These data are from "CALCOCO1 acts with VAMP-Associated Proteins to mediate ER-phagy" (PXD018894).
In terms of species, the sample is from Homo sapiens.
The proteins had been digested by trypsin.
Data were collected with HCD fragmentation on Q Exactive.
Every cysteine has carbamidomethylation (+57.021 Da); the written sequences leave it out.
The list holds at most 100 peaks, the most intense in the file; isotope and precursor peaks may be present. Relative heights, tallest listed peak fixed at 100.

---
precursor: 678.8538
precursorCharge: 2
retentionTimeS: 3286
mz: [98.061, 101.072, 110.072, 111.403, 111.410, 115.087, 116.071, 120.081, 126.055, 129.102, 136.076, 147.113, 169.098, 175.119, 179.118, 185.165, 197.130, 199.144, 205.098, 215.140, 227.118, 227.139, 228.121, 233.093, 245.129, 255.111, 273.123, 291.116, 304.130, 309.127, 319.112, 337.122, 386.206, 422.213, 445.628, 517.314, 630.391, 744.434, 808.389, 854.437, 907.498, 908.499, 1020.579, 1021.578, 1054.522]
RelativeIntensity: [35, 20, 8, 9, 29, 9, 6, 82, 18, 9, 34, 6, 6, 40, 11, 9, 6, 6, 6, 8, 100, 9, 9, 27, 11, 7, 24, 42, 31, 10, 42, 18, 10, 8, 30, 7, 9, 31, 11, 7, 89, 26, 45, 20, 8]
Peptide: (ac)-M(ox)FLYNLTLQR
Confidence: very high
Modifications: acetylation on the N-terminus and oxidation on M1
Molecular formula: C62H97N15O17S
Monoisotopic mass: 1355.6908 Da
Mass error: +1.7 ppm
Intensity explained: 54%
Bonds covered: 7 of 9
Protein match: Splicing factor 3B subunit 3 (SF3B3, Q15393)
Species: Homo sapiens
Residues the ladder does not order: M1-F2, T7-L8
Assigned peaks: 101.072 = Q immonium, 120.081 = F immonium, 136.076 = Y immonium, 175.119 = y1+, 197.130 = int LT-H2O, 215.140 = int LT, 273.123 = b2-CH4SO+, 309.127 = a2+, 319.112 = b2-H2O+, 337.122 = b2+, 386.206 = b3-CH4SO+, 422.213 = a3+, 517.314 = y4+, 630.391 = y5+, 744.434 = y6+, 907.498 = y7+, 908.499 = y7+ M+1, 1020.579 = y8+, 1021.578 = y8+ M+1, 1054.522 = b8+